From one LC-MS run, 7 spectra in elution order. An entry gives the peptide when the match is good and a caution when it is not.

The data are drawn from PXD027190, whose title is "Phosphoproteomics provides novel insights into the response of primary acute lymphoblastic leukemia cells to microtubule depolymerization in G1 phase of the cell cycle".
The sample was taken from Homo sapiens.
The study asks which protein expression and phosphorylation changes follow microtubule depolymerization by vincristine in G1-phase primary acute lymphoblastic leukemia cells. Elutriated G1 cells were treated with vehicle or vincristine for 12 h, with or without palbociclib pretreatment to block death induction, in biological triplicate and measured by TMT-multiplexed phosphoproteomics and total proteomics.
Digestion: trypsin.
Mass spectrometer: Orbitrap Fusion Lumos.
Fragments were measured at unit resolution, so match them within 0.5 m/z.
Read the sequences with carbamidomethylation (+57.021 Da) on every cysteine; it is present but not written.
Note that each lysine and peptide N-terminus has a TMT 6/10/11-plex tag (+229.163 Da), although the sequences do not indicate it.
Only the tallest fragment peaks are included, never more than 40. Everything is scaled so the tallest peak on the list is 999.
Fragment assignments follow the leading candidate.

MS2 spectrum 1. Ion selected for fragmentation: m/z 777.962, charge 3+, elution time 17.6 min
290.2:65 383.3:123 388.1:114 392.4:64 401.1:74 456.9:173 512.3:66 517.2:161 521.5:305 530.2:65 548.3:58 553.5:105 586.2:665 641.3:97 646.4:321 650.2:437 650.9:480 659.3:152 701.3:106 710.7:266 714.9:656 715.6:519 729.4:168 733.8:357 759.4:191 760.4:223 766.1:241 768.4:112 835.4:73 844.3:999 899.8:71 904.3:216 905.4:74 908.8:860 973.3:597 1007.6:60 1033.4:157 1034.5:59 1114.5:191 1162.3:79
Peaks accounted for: b12 2+ = 844.3, b13 2+ = 908.8, b8 2+ = 586.2, b10 2+ = 714.9, b14 2+ = 973.3, b9 2+ = 650.2, y5 = 646.4, b7 2+ = 521.5, y7 = 904.3, b6 2+ = 456.9, y4 = 517.2, y8 = 1033.4, b5-H2O 2+ = 383.3, y3 = 388.1, b3 = 553.5, b9-H2O 2+ = 641.3, y9 = 1162.3, y7 isotope = 905.4, y3-H3PO4 = 290.2, b5 2+ = 392.4, b15-H2O 2+ = 1007.6, y8 isotope = 1034.5, y5-H3PO4 = 548.3
Best match: SHVTEEEEEEEEEESDS(ph) (confidence 85%) / SHVTEEEEEEEEEES(ph)DS (confidence 10%)
The fragments leave the site open.

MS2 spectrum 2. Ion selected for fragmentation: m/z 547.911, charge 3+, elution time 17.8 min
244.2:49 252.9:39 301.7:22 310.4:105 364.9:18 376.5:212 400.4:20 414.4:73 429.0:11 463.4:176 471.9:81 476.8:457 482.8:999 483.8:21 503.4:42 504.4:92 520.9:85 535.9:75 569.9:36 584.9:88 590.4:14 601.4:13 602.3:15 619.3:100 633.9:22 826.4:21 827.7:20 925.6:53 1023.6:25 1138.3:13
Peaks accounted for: y1 = 376.5, y3 2+ = 310.4, y3 = 619.3, y2 = 504.4, b9-H3PO4 2+ = 584.9, b8-H3PO4 2+ = 520.9, b7-H3PO4 = 925.6, b7-H2O 2+ = 503.4, y2 2+ = 252.9, b8 2+ = 569.9, b7 = 1023.6, b9 2+ = 633.9, b6-H3PO4 = 826.4, b4 = 590.4
Best match: SGSES(ph)S(ph)VDQK (confidence 40%) / S(ph)GSES(ph)SVDQK (confidence 15%) / SGS(ph)ES(ph)SVDQK (confidence 10%) / S(ph)GSESS(ph)VDQK (confidence 10%) / something unlisted (confidence 25%)
The fragments leave the site open.

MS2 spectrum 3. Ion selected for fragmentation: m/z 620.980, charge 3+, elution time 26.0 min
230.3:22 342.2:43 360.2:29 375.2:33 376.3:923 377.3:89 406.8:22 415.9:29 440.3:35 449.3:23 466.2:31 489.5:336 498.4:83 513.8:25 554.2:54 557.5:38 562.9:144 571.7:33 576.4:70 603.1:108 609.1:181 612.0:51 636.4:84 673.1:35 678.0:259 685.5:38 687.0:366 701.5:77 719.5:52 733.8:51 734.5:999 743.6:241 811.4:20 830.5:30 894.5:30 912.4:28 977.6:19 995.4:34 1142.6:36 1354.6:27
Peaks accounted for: b11-H2O 2+ = 734.5, y1 = 376.3, b10 2+ = 687.0, y2 = 489.5, b10-H2O 2+ = 678.0, b11 2+ = 743.6, b8-H2O 2+ = 562.9, y1 isotope = 377.3, b9 2+ = 636.4, b7-H2O 2+ = 498.4, y4-H2O = 701.5, y4 = 719.5, b8 = 1142.6, b7-H2O = 995.4, b8 2+ = 571.7, y5-H2O = 830.5, b6-H2O = 894.5, y4 2+ = 360.2, b6 = 912.4, b10-H2O = 1354.6, b5 = 811.4
Best match: GLS(ph)EDTTEETLK (confidence 90%)

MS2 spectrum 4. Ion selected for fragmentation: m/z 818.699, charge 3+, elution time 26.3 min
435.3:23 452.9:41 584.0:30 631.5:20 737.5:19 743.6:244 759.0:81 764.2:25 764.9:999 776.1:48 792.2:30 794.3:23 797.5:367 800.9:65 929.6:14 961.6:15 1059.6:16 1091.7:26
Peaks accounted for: b14 2+ = 776.1, y7 2+ = 452.9, y9 2+ = 584.0, b20-H3PO4 2+ = 1091.7, y3 = 435.3, b18-H3PO4 2+ = 961.6
Best match: M(ox)GLAM(ox)GGGGGAS(ph)FDRAIEMER (confidence 70%) / M(ox)GLAMGGGGGAS(ph)FDRAIEM(ox)ER (confidence 15%) / MGLAM(ox)GGGGGAS(ph)FDRAIEM(ox)ER (confidence 5%)
The fragments leave the site open.

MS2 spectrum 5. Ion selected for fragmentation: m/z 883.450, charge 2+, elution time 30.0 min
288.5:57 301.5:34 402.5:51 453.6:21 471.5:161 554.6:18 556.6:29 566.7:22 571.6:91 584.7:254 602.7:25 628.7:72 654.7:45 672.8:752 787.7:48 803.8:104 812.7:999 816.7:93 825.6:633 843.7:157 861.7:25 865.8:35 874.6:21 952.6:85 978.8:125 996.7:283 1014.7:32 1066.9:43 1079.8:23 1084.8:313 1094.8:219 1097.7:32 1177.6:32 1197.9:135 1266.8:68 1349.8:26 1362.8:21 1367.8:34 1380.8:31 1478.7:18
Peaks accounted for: y6 = 672.8, y10 = 1084.8, b8-H3PO4 = 996.7, b4-H3PO4 = 584.7, b8 = 1094.8, b3-H3PO4 = 471.5, y11 = 1197.9, y5 = 571.6, y12-H3PO4 = 1266.8, y2 = 288.5, b2 = 402.5, y7 = 787.7, b1 = 301.5, y13-H3PO4 = 1367.8, b11 = 1349.8, y5-NH3 = 554.6
Best match: ATS(ph)LPSLDTPGELR (confidence 85%) / ATSLPS(ph)LDTPGELR (confidence 10%)
The fragments leave the site open.

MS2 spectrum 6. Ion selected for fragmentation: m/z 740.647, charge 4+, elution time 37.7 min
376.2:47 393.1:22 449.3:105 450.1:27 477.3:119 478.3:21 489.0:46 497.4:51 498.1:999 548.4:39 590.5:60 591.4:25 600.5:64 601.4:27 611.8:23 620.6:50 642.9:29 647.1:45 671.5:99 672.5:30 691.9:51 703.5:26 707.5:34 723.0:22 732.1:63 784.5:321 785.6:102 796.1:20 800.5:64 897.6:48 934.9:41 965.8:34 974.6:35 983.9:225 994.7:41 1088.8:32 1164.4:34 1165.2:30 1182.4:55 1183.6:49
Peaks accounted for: y7 2+ = 498.1, b6 = 784.5, b16 2+ = 983.9, y2 = 477.3, y6 2+ = 449.3, b6 isotope = 785.6, b5 = 671.5, b4 = 600.5, y5 = 800.5, y3 = 590.5, y6 = 897.6, y1 = 376.2, y7 = 994.7, y8 2+ = 548.4, b16-H2O 2+ = 974.6, y17 2+ = 1088.8, b5 isotope = 672.5, b4 isotope = 601.4, y4 = 703.5, y3 isotope = 591.4, y2 isotope = 478.3
Best match: ASLVALPEQTAS(ph)EEETPPPLLTK (confidence 65%) / ASLVALPEQT(ph)ASEEETPPPLLTK (confidence 30%)
The fragments leave the site open.

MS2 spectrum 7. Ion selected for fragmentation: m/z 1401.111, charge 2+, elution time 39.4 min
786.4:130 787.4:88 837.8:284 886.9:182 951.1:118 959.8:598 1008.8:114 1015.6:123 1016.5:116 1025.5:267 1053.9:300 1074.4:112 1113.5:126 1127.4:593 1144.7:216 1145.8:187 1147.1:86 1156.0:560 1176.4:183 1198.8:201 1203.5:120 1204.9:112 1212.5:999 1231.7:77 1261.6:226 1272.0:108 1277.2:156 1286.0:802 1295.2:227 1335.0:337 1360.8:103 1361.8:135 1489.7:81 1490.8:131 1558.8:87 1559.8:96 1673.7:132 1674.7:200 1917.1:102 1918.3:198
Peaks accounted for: b18-H3PO4 2+ = 1212.5, b19-H3PO4 2+ = 1286.0, b13-H3PO4 2+ = 959.8, b16-H3PO4 2+ = 1127.4, b17-H3PO4 2+ = 1156.0, b19 2+ = 1335.0, b15-H3PO4 2+ = 1053.9, b11-H3PO4 2+ = 837.8, b6 = 1144.7, b6 isotope = 1145.8, b16 2+ = 1176.4, b4 or b11 2+ = 886.9, y7 = 786.4, b5 = 1015.6, b12 2+ = 951.1, b13 2+ = 1008.8, b17 2+ = 1204.9, b8 = 1360.8, y14-H3PO4 = 1559.8, b10-H3PO4 = 1558.8, b9 = 1489.7, b7 = 1231.7
Best match: VEAKEESEES(ph)DEDMGFGLFD (confidence 98%)